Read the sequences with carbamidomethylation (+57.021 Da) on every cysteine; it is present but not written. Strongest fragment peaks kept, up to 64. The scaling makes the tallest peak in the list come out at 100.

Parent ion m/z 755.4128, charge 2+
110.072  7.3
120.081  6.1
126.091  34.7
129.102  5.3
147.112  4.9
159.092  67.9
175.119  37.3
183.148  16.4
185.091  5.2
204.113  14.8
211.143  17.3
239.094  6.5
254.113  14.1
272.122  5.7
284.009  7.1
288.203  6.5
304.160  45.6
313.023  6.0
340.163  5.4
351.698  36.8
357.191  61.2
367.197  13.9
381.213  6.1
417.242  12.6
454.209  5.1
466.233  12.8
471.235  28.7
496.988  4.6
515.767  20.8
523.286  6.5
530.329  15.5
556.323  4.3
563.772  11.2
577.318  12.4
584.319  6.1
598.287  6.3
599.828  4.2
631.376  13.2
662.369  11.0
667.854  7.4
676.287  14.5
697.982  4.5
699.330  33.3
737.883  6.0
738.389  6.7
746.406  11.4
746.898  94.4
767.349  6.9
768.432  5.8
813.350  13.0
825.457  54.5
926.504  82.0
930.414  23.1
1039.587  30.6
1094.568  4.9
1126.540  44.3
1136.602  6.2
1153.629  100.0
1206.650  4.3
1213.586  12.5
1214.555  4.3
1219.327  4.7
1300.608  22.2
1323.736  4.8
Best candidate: [+42.0106]-WKNITGHTLLER, 65%; WK[+42.0106]NITGHTLLER, 35%
The peaks do not settle the modification site.
Protein: Malonate--CoA ligase ACSF3, mitochondrial (ACSF3, Q4G176)
Taxon: Homo sapiens
Explained peaks, assuming the first: 110.07 is imm(H), 159.09 is imm(W), 175.12 is y1, 304.16 is y2, 340.16 is b2-NH3, 357.19 is b2, 417.24 is y3, 454.21 is b3-NH3, 471.24 is b3, 530.33 is y4, 556.32 is a4, 577.32 is y10++, 584.32 is b4, 631.38 is y5, 746.41 is precursor-H2O++, 746.90 is precursor-NH3++, 768.43 is y6, 825.46 is y7, 926.50 is y8, 1039.59 is y9, 1136.60 is y10-NH3, 1153.63 is y10, 1206.65 is b10

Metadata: Sample origin: Homo sapiens. For digestion, trypsin was used. MS/MS fragmentation: HCD.